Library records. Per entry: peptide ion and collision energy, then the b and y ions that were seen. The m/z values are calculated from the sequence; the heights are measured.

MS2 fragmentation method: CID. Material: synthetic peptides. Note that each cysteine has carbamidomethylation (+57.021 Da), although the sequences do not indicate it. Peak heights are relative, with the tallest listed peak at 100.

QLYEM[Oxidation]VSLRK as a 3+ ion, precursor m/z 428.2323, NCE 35
	147.113,3 = y1
	152.111,1 = y2(2+)
	208.653,2 = y3(2+)
	242.150,4 = b2
	252.169,16 = y4(2+)
	301.703,10 = y5(2+)
	303.214,4 = y2
	405.213,2 = b3
	416.298,100 = y3
	439.742,91 = y7(2+)
	503.330,72 = y4
	534.256,1 = b4
	568.792,14 = b9(2+)
	577.816,9 = y9(2+)
	602.398,14 = y5
	681.291,1 = b5
	749.434,1 = y6
	780.360,1 = b6
	878.476,1 = y7

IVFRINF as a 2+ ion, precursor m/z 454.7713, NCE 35
	166.086,4 = y1
	213.160,30 = b2
	275.161,1 = y4(2+)
	280.129,3 = y2
	315.210,1 = b5(2+)
	348.695,1 = y5(2+)
	360.228,1 = b3
	372.232,8 = b6(2+)
	393.213,2 = y3
	398.229,2 = y6(2+)
	516.329,3 = b4
	549.314,3 = y4
	629.413,5 = b5
	696.383,100 = y5
	743.456,10 = b6
	795.451,4 = y6

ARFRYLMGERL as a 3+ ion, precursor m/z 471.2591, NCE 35
	188.111,2 = b3(2+)
	209.126,2 = y3(2+)
	228.146,17 = b2
	266.161,37 = b4(2+)
	288.203,35 = y2
	303.157,10 = y5(2+)
	347.693,14 = b5(2+)
	359.699,5 = y6(2+)
	404.235,29 = b6(2+)
	417.246,9 = y3
	441.231,8 = y7(2+)
	474.267,4 = y4
	498.266,15 = b8(2+)
	519.282,10 = y8(2+)
	531.315,5 = b4
	562.787,94 = b9(2+)
	592.816,100 = y9(2+)
	605.308,82 = y5
	694.378,2 = b5
	718.392,17 = y6
	807.462,2 = b6
	881.455,11 = y7
	995.524,1 = b8
	1124.567,1 = b9

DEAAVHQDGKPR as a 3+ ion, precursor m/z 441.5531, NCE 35
	175.119,1 = y1
	229.148,9 = y4(2+)
	245.077,18 = b2
	272.172,5 = y2
	286.661,1 = y5(2+)
	312.143,1 = b6(2+)
	316.114,8 = b3
	350.690,2 = y6(2+)
	387.151,6 = b4
	400.267,1 = y3
	419.220,17 = y7(2+)
	433.686,1 = b8(2+)
	457.288,1 = y4
	462.196,1 = b9(2+)
	468.754,19 = y8(2+)
	486.219,2 = b5
	504.273,34 = y9(2+)
	526.244,1 = b10(2+)
	539.791,100 = y10(2+)
	572.315,1 = y5
	574.770,1 = b11(2+)
	604.313,1 = y11(2+)
	623.278,1 = b6
	700.374,1 = y6
	751.337,1 = b7
	837.433,1 = y7
	866.364,3 = b8
	923.385,1 = b9

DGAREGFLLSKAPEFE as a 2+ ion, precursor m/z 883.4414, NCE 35
	295.129,7 = y2
	400.194,1 = b4
	423.709,1 = b8(2+)
	424.171,1 = y3
	480.251,1 = b9(2+)
	517.282,1 = y9(2+)
	521.224,36 = y4
	529.237,2 = b5
	586.258,1 = b6
	592.261,16 = y5
	619.327,1 = y11(2+)
	623.333,6 = b12(2+)
	671.859,2 = b13(2+)
	720.356,6 = y6
	733.326,6 = b7
	736.381,9 = b14(2+)
	761.899,2 = y13(2+)
	797.417,2 = y14(2+)
	807.388,13 = y7
	809.915,7 = b15(2+)
	825.928,100 = y15(2+)
	846.410,12 = b8
	920.472,4 = y8
	959.495,31 = b9
	1033.556,2 = y9
	1046.526,12 = b10
	1174.621,35 = b11
	1180.625,1 = y10
	1237.646,2 = y11
	1245.659,71 = b12
	1342.711,1 = b13
	1366.689,1 = y12
	1471.754,1 = b14
	1522.790,1 = y13
	1593.827,1 = y14
	1618.822,1 = b15

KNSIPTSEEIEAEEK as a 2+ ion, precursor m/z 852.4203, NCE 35
	243.145,1 = b2
	276.155,2 = y2
	330.177,1 = b3
	405.198,1 = y3
	429.222,1 = b8(2+)
	443.261,7 = b4
	476.235,4 = y4
	493.743,1 = b9(2+)
	532.243,1 = y9(2+)
	540.314,1 = b5
	550.285,1 = b10(2+)
	605.278,3 = y5
	614.806,1 = b11(2+)
	631.293,2 = y11(2+)
	641.362,1 = b6
	650.325,1 = b12(2+)
	687.835,1 = y12(2+)
	714.846,1 = b13(2+)
	718.362,3 = y6
	728.394,1 = b7
	731.351,1 = y13(2+)
	788.373,5 = y14(2+)
	857.436,1 = b8
	976.447,2 = y8
	986.479,4 = b9
	1063.479,3 = y9
	1099.563,3 = b10
	1164.527,3 = y10
	1228.606,6 = b11
	1261.579,100 = y11
	1299.643,2 = b12
	1374.663,3 = y12
	1428.685,8 = b13
	1461.696,6 = y13
	1557.728,4 = b14
	1575.738,8 = y14

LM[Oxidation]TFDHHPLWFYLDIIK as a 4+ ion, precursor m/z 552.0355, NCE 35
	187.144,1 = y3(2+)
	260.197,5 = y2
	261.127,4 = b2
	300.134,1 = b7(3+)
	301.200,6 = y5(2+)
	332.485,2 = b8(3+)
	362.174,4 = b3
	370.180,2 = b9(3+)
	373.281,7 = y3
	381.168,3 = b6(2+)
	382.731,33 = y6(2+)
	432.206,12 = b10(3+)
	449.697,5 = b7(2+)
	456.265,15 = y7(2+)
	481.229,7 = b11(3+)
	482.271,8 = y11(3+)
	488.308,47 = y4
	498.224,6 = b8(2+)
	509.243,6 = b4
	535.583,22 = b12(3+)
	566.300,2 = y13(3+)
	601.392,46 = y5
	605.847,1 = y9(2+)
	611.620,8 = b14(3+)
	615.323,2 = y14(3+)
	624.270,2 = b5
	647.805,23 = b10(2+)
	649.005,11 = y15(3+)
	649.315,11 = b15(3+)
	654.374,4 = y10(2+)
	698.017,9 = y16(3+)
	721.340,100 = b11(2+)
	761.329,2 = b6
	764.455,31 = y6
	791.432,2 = y12(2+)
	802.871,52 = b12(2+)
	859.413,7 = b13(2+)
	898.388,1 = b7
	911.524,3 = y7
	916.927,5 = b14(2+)
	922.480,1 = y14(2+)
	973.004,2 = y15(2+)
	973.469,4 = b15(2+)
	1030.011,1 = b16(2+)
	1046.522,1 = y16(2+)
	1097.603,1 = y8
	1108.524,1 = b9

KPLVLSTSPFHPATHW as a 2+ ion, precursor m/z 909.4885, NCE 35
	339.239,5 = b3
	342.156,13 = y2
	438.307,12 = b4
	443.204,8 = y3
	462.282,1 = b9(2+)
	496.741,1 = y8(2+)
	514.241,4 = y4
	540.257,1 = y9(2+)
	551.392,23 = b5
	590.780,1 = y10(2+)
	604.345,3 = b11(2+)
	611.294,83 = y5
	634.296,2 = y11(2+)
	638.424,12 = b6
	652.872,3 = b12(2+)
	688.390,6 = b13(2+)
	690.838,2 = y12(2+)
	738.914,12 = b14(2+)
	739.471,24 = b7
	740.373,8 = y13(2+)
	748.353,17 = y6
	796.915,12 = y14(2+)
	807.444,81 = b15(2+)
	826.503,33 = b8
	845.441,43 = y15(2+)
	895.421,4 = y7
	923.556,2 = b9
	992.474,60 = y8
	1070.625,18 = b10
	1079.506,36 = y9
	1180.553,26 = y10
	1207.683,100 = b11
	1267.585,53 = y11
	1304.736,2 = b12
	1375.773,13 = b13
	1380.670,36 = y12
	1476.821,15 = b14
	1479.738,18 = y13
	1592.822,7 = y14
	1613.880,1 = b15
	1689.875,3 = y15

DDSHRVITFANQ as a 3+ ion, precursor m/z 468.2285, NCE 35
	147.076,8 = y1
	228.080,1 = b4(2+)
	231.061,1 = b2
	261.119,4 = y2
	306.130,1 = b5(2+)
	318.093,1 = b3
	332.156,1 = y3
	355.664,2 = b6(2+)
	412.206,6 = b7(2+)
	474.767,1 = y8(2+)
	479.225,1 = y4
	536.265,68 = b9(2+)
	543.296,1 = y9(2+)
	571.783,61 = b10(2+)
	580.273,4 = y5
	586.812,2 = y10(2+)
	611.253,1 = b5
	628.805,100 = b11(2+)
	644.326,1 = y11(2+)
	693.357,4 = y6
	710.322,1 = b6
	792.425,1 = y7
	823.406,2 = b7
	924.453,1 = b8
	948.526,1 = y8
	1071.522,1 = b9
	1085.585,1 = y9
	1142.559,1 = b10

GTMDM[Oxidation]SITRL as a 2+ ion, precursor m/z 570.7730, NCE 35
	288.203,14 = y2
	290.117,1 = b3
	295.187,1 = y5(2+)
	389.251,32 = y3
	405.144,1 = b4
	426.218,3 = y7(2+)
	491.738,47 = y8(2+)
	502.335,19 = y4
	505.226,100 = b9(2+)
	542.262,13 = y9(2+)
	552.179,41 = b5
	589.367,42 = y5
	639.211,6 = b6
	736.402,1 = y6
	752.295,8 = b7
	851.429,1 = y7
	853.343,5 = b8
	982.470,3 = y8
	1009.444,2 = b9

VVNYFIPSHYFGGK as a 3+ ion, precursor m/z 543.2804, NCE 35
	199.144,75 = b2
	204.134,1 = y2
	261.156,4 = y3
	286.147,1 = y5(2+)
	313.187,30 = b3
	354.677,4 = y6(2+)
	398.193,2 = y7(2+)
	408.224,3 = y4
	446.719,65 = y8(2+)
	476.250,26 = b4
	503.261,56 = y9(2+)
	571.287,3 = y5
	576.795,96 = y10(2+)
	610.809,1 = b10(2+)
	623.319,11 = b5
	658.327,100 = y11(2+)
	684.343,1 = b11(2+)
	708.346,10 = y6
	736.403,11 = b6
	741.364,1 = b13(2+)
	764.883,88 = y13(2+)
	795.378,1 = y7
	833.456,1 = b7
	892.431,58 = y8
	920.488,1 = b8
	1005.515,6 = y9
	1057.547,1 = b9
	1152.584,4 = y10